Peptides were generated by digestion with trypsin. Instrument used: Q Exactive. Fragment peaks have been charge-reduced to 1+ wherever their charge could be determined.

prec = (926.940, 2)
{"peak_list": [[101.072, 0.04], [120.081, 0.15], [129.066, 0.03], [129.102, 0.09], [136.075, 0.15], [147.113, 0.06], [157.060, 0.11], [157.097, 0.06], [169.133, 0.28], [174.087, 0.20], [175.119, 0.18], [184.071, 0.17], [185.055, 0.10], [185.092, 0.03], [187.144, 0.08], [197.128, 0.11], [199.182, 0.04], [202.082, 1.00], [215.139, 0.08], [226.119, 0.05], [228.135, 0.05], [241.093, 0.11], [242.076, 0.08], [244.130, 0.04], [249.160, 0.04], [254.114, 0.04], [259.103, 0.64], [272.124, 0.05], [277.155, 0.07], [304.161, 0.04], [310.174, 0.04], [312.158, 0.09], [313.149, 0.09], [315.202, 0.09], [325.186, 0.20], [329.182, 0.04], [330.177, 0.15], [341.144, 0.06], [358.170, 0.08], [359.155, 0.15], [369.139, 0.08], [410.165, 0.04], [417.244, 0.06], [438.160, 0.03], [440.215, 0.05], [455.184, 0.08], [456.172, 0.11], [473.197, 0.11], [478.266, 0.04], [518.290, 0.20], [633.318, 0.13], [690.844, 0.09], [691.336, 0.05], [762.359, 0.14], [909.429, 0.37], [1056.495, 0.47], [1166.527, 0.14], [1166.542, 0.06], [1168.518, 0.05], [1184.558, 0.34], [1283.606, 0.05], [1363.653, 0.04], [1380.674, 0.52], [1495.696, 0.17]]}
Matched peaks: 175.119 = y1 +R, 304.161 = y2 +E, 417.244 = y3 +L, 518.290 = y4 +T, 633.318 = y5 +D, 762.359 = y6 +E, 909.429 = y7 +F, 1056.495 = y8 +F, 1184.558 = y9 +Q, 1283.606 = y10 +V, 1380.674 = y11 +P, 690.844 = y11++, 1495.696 = y12 +D, 202.082 = b2 +NS, 259.103 = b3 +G, 358.170 = b4 +V, 473.197 = b5 +D, 1166.542 = y9-H2O, 1363.653 = y11-NH3, 184.071 = b2-H2O, 185.055 = b2-NH3, 241.093 = b3-H2O, 242.076 = b3-NH3, 341.144 = b4-NH3, 455.184 = b5-H2O, 456.172 = b5-NH3, 174.087 = a2, 330.177 = a4, 129.102 = int. GV-CO, 157.097 = int. GV, 169.133 = int. PV-CO, 187.144 = int. TL-CO, 197.128 = int. PV, 215.139 = int. TL, 226.119 = int. SGV-H2O, 228.135 = int. VQ, 244.130 = int. SGV, 272.124 = int. GVD, 325.186 = int. PVQ, 359.155 = int. SGVD, 440.215 = int. DPVQ, 101.072 = imm(Q), 120.081 = imm(F)
Sequence: NSGVDPVQFFEDTLER, 0.99
Intensity explained: 84%
Order taken from the database: N1-S2